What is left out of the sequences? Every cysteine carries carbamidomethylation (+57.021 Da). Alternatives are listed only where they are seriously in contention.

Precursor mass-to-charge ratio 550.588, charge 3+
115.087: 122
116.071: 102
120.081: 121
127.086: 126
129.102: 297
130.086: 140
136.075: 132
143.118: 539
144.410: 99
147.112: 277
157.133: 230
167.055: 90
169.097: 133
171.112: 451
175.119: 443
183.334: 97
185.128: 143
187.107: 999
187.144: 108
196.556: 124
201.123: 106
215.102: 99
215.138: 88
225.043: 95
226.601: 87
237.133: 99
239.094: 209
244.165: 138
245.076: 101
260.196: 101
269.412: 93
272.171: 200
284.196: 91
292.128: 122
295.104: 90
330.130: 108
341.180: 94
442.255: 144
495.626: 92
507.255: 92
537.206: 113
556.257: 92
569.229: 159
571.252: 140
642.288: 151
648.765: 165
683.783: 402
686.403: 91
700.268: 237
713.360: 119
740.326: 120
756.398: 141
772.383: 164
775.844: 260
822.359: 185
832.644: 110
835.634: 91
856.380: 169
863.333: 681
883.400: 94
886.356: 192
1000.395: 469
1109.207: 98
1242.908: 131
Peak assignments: 136.075 = imm. Y; 143.118 = a2; 171.112 = b2; 175.119 = y1; 284.196 = b3; 537.206 = y4; 569.229 = y8^2+; 683.783 = y11^2+; 700.268 = y5; 740.326 = y12^2+; 775.844 = y13^2+; 863.333 = y6; 1000.395 = y7
Peptide matches:
- VALAGTHHYYSCDR, confident, 99%
Chemical formula: C71H104N22O22S
Matched intensity: 35%
Cleavages seen: 9 of 13
Source protein: Sterol-4-alpha-carboxylate 3-dehydrogenase, decarboxylating (NSDHL, A0A671VV79)
Location: 301-314
Order not fixed by the main ion series: A4-T6, S11-D13

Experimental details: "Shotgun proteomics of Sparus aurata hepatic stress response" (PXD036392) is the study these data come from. The sample was obtained from Sparus aurata. The sample: material: liver; trial: net handling; time: 45 days. The protease used was trypsin. Run on Q Exactive.